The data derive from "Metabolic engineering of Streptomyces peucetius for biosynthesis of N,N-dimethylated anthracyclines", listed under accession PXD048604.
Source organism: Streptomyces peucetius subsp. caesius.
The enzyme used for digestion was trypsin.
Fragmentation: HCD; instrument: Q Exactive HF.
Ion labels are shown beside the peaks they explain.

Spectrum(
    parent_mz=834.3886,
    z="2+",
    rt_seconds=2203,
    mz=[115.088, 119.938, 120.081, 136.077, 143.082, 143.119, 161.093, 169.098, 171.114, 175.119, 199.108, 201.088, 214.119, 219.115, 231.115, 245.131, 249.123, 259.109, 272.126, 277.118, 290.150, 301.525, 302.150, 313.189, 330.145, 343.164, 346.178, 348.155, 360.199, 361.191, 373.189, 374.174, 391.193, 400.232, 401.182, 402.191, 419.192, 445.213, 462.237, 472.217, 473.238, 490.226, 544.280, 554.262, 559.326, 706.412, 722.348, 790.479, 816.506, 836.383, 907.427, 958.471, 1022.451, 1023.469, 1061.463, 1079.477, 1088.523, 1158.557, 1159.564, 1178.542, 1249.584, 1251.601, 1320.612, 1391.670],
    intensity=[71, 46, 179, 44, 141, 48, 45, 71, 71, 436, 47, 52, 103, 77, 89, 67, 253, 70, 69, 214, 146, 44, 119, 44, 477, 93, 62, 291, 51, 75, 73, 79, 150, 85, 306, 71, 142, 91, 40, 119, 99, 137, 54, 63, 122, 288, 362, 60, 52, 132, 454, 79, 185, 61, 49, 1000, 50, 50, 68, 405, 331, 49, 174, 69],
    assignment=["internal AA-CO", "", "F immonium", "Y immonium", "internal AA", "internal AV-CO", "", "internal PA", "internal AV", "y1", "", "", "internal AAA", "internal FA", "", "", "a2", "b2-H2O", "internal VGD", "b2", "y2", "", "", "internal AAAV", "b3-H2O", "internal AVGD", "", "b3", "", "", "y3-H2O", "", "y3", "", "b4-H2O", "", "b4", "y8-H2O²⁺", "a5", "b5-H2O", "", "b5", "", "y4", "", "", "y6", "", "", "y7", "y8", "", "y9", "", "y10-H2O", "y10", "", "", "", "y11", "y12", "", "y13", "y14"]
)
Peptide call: EFAAAVGDANPAYTDR - 0.99
Chemical formula: C72H106N20O26
Error: +2.4 ppm
Share of listed intensity explained: 79%
Cleavages seen: 13 of 15
Neutral mass: 1666.763 Da
Probable co-eluting peptide: TPFYAEGGGQLADQGR [z=2] - b2 199.108, b3 346.178, y3 360.199, y10 958.471, y12 1158.557